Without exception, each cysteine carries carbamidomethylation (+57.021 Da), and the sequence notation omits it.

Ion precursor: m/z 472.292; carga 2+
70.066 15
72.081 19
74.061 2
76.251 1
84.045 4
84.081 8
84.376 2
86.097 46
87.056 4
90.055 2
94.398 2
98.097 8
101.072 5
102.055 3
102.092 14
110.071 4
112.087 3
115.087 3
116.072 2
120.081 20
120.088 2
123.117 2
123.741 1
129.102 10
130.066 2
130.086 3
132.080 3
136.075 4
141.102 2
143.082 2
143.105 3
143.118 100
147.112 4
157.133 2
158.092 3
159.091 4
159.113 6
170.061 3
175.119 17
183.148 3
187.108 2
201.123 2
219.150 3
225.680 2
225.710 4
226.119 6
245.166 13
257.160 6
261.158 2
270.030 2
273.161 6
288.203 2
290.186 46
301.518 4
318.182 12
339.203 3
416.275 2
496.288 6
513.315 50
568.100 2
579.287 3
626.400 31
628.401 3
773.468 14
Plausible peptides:
#1 LFGLGPALR 95%
Molecular formula: C45H74N12O10; Theoretical neutral mass: 942.5651 Da; Cleavages seen: 5 of 8; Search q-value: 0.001; Precursor neutral mass: 942.569 Da; Order taken from the database: L1-F2, G5-A7
Peaks accounted for: y5 = 513.315, a3 = 290.186, immonium L/I = 86.097, y6 = 626.400, immonium F = 120.081, y1 = 175.119, immonium P = 70.066, b3 = 318.182, internal GPA = 226.119, y5^2 = 257.160, y5-NH3 = 496.288, internal LGPA = 339.203, immonium R-NH3 = 112.087, y1-NH3 = 158.092, b2 = 261.158, y2 = 288.203

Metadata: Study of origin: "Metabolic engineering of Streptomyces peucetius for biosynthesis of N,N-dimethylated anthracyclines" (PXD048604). Sampled organism(s): Streptomyces peucetius subsp. caesius. The proteins had been digested by trypsin. Run on Q Exactive HF, fragmented with HCD.